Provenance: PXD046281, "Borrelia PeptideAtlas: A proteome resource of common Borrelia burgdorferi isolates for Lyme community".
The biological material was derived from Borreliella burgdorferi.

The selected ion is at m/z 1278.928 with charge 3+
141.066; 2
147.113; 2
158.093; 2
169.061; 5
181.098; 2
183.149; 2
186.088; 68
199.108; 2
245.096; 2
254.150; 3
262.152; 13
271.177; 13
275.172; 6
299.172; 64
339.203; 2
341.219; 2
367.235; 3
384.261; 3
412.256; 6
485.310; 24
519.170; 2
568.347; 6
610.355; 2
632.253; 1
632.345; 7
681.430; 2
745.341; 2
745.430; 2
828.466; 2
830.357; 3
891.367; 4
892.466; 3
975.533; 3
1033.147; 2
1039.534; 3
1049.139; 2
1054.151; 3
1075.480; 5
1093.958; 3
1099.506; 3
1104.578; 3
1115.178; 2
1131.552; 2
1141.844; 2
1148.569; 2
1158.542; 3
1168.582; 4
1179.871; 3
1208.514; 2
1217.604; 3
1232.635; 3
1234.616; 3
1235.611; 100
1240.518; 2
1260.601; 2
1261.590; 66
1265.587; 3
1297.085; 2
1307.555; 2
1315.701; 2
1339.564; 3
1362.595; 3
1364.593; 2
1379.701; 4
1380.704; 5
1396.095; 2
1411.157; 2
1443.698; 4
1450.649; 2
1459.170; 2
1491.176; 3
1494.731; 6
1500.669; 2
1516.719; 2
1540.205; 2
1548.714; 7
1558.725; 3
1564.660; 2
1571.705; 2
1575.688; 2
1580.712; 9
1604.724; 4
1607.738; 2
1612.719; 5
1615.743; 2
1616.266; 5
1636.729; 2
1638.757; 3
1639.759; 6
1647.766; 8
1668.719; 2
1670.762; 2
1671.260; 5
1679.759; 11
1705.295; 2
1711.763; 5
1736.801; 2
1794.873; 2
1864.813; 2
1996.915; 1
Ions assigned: -
Best candidate: unknown
Observed mass: 3833.762 Da